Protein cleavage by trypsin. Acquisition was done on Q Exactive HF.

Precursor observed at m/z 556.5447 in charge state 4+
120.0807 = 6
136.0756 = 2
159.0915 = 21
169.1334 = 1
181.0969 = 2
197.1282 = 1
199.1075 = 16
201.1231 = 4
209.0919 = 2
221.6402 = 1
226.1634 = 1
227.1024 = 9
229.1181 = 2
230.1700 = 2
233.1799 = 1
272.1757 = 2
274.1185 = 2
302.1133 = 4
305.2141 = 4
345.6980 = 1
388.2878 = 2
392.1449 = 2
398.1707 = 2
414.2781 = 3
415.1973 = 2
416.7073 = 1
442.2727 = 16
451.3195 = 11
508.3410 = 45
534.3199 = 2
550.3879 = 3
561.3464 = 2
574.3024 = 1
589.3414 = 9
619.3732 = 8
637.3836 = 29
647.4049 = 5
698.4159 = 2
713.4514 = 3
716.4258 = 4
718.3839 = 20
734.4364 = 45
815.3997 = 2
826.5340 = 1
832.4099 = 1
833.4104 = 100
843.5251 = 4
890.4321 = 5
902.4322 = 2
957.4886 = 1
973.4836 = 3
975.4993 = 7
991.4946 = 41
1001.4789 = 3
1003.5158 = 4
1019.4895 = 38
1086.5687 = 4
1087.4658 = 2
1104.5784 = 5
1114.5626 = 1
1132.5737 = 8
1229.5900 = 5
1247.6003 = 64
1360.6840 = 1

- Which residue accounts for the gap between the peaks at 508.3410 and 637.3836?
  The residue mass of glutamate (E) is 129.0426, which matches the gap of 129.0426.

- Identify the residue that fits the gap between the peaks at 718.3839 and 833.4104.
  Gap of 115.0265 observed, consistent with residue mass 115.0269 for aspartate (D).

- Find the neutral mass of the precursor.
  Take the m/z, subtract 1.00728, multiply what remains by 4, and you get 2222.150 Da.

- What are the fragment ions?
  y1 +K[TMTpro] at 451.3195; y1(2+) at 226.1634; y2 +G at 508.3410; y3 +E at 637.3836; y4 +P at 734.4364; b1 +[TMTpro]-H at 442.2727; b1(2+) at 221.6402; b2 +F at 589.3414; b3 +E at 718.3839; b4 +D at 833.4104; b5 +W at 1019.4895; b6 +I at 1132.5737; b7 +D at 1247.6003; b8 +L at 1360.6840; y3-18 at 619.3732; y4-18 at 716.4258; b4-18 at 815.3997; b5-18 at 1001.4789; b6-18 at 1114.5626; b7-18 at 1229.5900; a1 at 414.2781; a2 at 561.3464; a5 at 991.4946; a6 at 1104.5784; int. EP-28 at 199.1075; int. ID-28 at 201.1231; int. EP-18 at 209.0919; int. EP at 227.1024; int. ID at 229.1181; int. DW-28 at 274.1185; int. DW at 302.1133; int. FED at 392.1449; int. DWI at 415.1973; Imm-F at 120.0807; Imm-W at 159.0915; cleaved tag at 305.2141

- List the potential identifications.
  [TMTpro]-HFEDWIDLEPEGK[TMTpro]
P(correct): 99%
Next best: none in contention

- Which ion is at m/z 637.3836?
  What appears at m/z 637.3836 is y3, namely the last 3 residues (EGK), charge 1+.

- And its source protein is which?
  Protein kinase C epsilon type (Prkce, P09216), residues 112 to 124.

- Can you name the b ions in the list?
  b1, b2, b3, b4, b5, b6, b7 and b8.